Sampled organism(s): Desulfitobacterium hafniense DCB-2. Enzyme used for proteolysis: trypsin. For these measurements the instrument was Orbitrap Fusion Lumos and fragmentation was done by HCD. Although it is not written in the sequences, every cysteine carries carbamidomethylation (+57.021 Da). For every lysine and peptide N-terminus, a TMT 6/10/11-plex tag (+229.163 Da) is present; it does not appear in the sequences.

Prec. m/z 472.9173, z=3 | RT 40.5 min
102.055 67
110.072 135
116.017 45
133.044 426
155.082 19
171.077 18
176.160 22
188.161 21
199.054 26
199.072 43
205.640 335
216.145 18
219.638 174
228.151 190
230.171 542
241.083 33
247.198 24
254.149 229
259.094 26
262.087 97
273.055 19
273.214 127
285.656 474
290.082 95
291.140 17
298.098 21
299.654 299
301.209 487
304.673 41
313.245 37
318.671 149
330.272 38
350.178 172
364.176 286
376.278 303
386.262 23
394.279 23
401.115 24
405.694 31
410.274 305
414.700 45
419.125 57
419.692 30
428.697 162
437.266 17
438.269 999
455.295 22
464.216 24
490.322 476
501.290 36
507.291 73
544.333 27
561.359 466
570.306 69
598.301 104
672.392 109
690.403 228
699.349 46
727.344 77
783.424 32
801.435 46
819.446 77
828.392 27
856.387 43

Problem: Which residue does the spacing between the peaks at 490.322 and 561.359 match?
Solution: Gap of 71.037 observed, consistent with residue mass 71.037 for alanine (A).

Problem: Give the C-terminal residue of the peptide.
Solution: K (lysine).

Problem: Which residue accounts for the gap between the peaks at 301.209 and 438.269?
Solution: The residue mass of histidine (H) is 137.059, which matches the gap of 137.060.

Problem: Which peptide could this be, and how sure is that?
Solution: AHCEEANK
Reliability: very strong, 99%

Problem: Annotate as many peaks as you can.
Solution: 438.269 [b2+]; 230.171 [cleaved tag]; 301.209 [b1+]; 490.322 [y2+]; 561.359 [y3+]; 133.044 [immonium C(cam)]; 410.274 [a2+]; 376.278 [y1+]; 299.654 [b3++]; 364.176 [b4++]; 690.403 [y4+]; 219.638 [b2++]; 428.697 [b5++]; 110.072 [immonium H]; 273.214 [a1+]; 672.392 [y4-H2O+]; 598.301 [b3+]; 262.087 [internal CE-CO]; 290.082 [internal CE]; 727.344 [b4+]; 819.446 [y5+]; 570.306 [a3+]; 102.055 [immonium E]; 419.125 [internal CEE]; 801.435 [y5-H2O+]; 699.349 [a4+]; 856.387 [b5+]; 241.083 [internal EE-H2O]; 419.692 [b5-H2O++]; 544.333 [y3-NH3+]; 828.392 [a5+]; 259.094 [internal EE]; 464.216 [b6++]; 401.115 [internal CEE-H2O]; 298.098 [internal HC]

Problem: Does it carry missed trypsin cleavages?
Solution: None present.

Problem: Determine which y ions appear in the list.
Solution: y1, y2, y3, y4 and y5.

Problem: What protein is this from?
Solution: L-threonine dehydratase (ilvA, B8FYH6), residues 138 to 145.